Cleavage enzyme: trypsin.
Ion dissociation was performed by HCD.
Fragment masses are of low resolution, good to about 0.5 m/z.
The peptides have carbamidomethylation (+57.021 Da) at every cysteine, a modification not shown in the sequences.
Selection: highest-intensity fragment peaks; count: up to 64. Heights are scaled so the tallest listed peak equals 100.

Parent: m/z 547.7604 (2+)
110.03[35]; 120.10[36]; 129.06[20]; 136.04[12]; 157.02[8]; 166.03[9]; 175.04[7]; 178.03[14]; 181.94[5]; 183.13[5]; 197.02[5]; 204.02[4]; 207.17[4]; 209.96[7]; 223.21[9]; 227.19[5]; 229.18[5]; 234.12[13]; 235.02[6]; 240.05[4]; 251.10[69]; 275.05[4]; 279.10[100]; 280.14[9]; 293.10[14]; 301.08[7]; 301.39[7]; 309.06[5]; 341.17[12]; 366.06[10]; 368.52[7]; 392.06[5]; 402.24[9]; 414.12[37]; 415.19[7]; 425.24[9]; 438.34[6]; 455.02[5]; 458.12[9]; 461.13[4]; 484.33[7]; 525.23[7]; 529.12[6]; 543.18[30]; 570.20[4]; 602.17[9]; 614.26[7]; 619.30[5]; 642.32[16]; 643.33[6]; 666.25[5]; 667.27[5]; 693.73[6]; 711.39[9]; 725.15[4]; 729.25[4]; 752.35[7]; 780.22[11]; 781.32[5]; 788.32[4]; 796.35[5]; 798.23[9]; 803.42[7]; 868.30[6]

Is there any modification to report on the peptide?
No.

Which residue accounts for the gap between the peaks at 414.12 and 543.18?
gap=129.06; residue=glutamate (E); residue mass=129.04

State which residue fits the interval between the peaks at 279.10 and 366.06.
The spacing comes out at 86.96. That corresponds to serine (S), residue mass 87.03.

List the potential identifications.
LHYEVSSPY (99%)

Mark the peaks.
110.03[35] imm H; 120.10[36] unassigned; 129.06[20] unassigned; 136.04[12] imm Y; 157.02[8] unassigned; 166.03[9] unassigned; 175.04[7] unassigned; 178.03[14] unassigned; 181.94[5] y1; 183.13[5] unassigned; 197.02[5] unassigned; 204.02[4] unassigned; 207.17[4] unassigned; 209.96[7] unassigned; 223.21[9] a2; 227.19[5] unassigned; 229.18[5] unassigned; 234.12[13] unassigned; 235.02[6] unassigned; 240.05[4] unassigned; 251.10[69] b2; 275.05[4] unassigned; 279.10[100] y2; 280.14[9] unassigned; 293.10[14] unassigned; 301.08[7] unassigned; 301.39[7] unassigned; 309.06[5] unassigned; 341.17[12] unassigned; 366.06[10] y3; 368.52[7] unassigned; 392.06[5] unassigned; 402.24[9] unassigned; 414.12[37] b3; 415.19[7] b3 isotope; 425.24[9] unassigned; 438.34[6] unassigned; 455.02[5] unassigned; 458.12[9] unassigned; 461.13[4] unassigned; 484.33[7] unassigned; 525.23[7] b4-H2O; 529.12[6] unassigned; 543.18[30] b4; 570.20[4] unassigned; 602.17[9] unassigned; 614.26[7] a5; 619.30[5] unassigned; 642.32[16] b5; 643.33[6] b5 isotope; 666.25[5] unassigned; 667.27[5] unassigned; 693.73[6] unassigned; 711.39[9] b6-H2O; 725.15[4] unassigned; 729.25[4] b6; 752.35[7] unassigned; 780.22[11] unassigned; 781.32[5] unassigned; 788.32[4] a7; 796.35[5] unassigned; 798.23[9] b7-H2O; 803.42[7] unassigned; 868.30[6] unassigned

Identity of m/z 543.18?
The peak at m/z 543.18 is b4: the first 4 residues (LHYE), charge 1+.